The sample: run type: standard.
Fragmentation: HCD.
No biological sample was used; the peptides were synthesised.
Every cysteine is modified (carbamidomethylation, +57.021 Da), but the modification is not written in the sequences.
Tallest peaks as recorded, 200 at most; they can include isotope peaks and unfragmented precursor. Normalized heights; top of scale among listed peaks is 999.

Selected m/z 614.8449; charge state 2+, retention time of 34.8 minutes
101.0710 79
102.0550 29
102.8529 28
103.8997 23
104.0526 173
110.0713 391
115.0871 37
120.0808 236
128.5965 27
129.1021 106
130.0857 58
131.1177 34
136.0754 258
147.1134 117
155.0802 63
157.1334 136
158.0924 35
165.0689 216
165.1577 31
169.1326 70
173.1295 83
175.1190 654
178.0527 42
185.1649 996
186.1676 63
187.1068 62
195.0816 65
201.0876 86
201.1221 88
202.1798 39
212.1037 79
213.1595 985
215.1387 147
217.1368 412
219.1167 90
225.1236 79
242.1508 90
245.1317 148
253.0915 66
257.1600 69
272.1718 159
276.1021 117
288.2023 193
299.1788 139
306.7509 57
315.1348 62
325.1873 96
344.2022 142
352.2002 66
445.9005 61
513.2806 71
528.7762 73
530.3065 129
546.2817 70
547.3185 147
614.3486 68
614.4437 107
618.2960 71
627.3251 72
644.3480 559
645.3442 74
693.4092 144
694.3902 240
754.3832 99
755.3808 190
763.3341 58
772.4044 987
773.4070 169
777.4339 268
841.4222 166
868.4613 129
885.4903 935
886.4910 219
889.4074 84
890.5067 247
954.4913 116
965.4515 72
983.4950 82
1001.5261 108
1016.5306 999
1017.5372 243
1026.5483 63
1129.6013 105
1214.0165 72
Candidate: VLMLQNNQLR (secure, 99%)
Elemental formula: C52H93N17O15S | Error: -0.4 ppm | Intensity explained: 59% | Backbone bonds with an ion: 7 of 9
Interpreted peaks:
immonium Q: 101.0710
immonium M: 104.0526
y1-NH3: 158.0924
y1: 175.1190
a2: 185.1649
a2 iso1: 186.1676
b2: 213.1595
internal LM-CO: 217.1368
internal LQ: 242.1508
internal LM: 245.1317
y2: 288.2023
b3: 344.2022
y4-NH3: 513.2806
y4: 530.3065
y5-NH3: 627.3251
y5: 644.3480
y6-NH3: 755.3808
y6: 772.4044
y6 iso1: 773.4070
y7-NH3: 868.4613
y7: 885.4903
y7 iso1: 886.4910
y8: 1016.5306
y8 iso1: 1017.5372